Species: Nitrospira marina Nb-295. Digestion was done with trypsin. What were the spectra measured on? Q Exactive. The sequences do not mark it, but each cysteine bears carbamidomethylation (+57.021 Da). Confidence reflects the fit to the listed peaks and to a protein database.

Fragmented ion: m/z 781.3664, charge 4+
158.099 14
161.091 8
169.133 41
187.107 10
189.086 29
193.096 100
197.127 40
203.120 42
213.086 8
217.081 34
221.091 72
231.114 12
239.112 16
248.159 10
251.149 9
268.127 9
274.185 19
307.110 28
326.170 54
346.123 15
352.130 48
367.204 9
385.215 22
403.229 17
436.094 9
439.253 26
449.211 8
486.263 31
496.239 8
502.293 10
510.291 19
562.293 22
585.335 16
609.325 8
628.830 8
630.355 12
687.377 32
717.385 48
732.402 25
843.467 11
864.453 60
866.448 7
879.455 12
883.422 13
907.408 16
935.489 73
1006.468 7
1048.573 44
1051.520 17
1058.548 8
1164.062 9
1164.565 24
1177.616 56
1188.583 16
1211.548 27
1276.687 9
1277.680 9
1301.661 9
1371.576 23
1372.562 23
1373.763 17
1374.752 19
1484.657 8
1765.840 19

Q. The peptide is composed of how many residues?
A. 27 amino acid residues.

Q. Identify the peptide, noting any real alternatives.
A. GYMVSEEPDVHLPLALCCDGFFVTHTK [very high, 99%]

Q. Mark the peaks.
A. y2+ (248.159); y3+ (385.215); y4+ (486.263); y5+ (585.335); y6+ (732.402); y7+ (879.455); y9+ (1051.520); y10+ (1211.548); y11+ (1371.576); y12+ (1484.657); y15+ (1765.840); y15++ (883.422); y20++ (1164.062); b2+ (221.091); b3+ (352.130); y3-H2O+ (367.204); a2+ (193.096); int(SEE) (346.123); int(CCD) (436.094); int(PDVH) (449.211); int(PDVHL) (562.293); y20++ M+1 (1164.565)